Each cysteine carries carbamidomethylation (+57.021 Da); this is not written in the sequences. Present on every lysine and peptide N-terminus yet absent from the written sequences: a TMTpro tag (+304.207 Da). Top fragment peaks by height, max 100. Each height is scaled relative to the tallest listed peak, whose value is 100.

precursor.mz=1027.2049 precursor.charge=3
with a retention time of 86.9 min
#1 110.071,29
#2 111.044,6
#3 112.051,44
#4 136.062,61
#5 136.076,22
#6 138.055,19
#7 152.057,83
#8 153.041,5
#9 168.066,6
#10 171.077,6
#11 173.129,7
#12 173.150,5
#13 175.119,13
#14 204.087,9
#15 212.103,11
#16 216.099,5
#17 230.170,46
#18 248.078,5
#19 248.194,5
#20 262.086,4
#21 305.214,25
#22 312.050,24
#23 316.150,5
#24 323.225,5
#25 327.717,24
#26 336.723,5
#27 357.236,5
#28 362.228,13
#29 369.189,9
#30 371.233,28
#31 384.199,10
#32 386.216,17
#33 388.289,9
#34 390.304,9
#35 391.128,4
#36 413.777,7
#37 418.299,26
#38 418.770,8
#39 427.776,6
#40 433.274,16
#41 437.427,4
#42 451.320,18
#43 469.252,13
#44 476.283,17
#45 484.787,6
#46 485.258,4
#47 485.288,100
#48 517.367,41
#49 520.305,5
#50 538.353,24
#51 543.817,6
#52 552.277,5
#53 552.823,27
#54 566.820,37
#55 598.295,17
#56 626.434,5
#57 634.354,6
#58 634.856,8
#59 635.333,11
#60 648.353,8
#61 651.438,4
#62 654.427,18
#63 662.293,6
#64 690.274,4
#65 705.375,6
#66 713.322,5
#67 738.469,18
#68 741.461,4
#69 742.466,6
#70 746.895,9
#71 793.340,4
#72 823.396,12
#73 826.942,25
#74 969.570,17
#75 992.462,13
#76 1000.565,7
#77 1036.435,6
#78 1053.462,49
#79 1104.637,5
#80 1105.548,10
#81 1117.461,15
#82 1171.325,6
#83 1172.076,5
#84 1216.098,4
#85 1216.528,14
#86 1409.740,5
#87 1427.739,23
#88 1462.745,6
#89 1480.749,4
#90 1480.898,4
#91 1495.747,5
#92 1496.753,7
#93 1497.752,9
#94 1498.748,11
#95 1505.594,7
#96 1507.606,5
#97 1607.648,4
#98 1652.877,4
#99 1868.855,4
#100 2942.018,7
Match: QSDENNLKDPGGSEFDSISK (prob. 0.90)
Error: +0.0 ppm; Intensity explained: 15%; Bonds covered: 11 of 19; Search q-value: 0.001; Protein match: Protein ILRUN (ILRUN, Q9H6K1); Stretches of unproven order: E4-N6, K8-D9, P10-E14, F15-D16
Identified fragments: tag ion at 305.214 | b1 at 433.274 | y1 at 451.320 | b2 at 520.305 | y2 at 538.353 | b3 at 635.333 | y3 at 651.438 | y4 at 738.469 | b9++ at 826.942 | b6 at 992.462 | y6 at 1000.565 | b7 at 1105.548 | y11 at 1427.739 | b9 at 1652.877

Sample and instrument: The sample was sourced from Homo sapiens. Digestion enzyme: trypsin. Spectra from Orbitrap Exploris 480, fragmentation method HCD.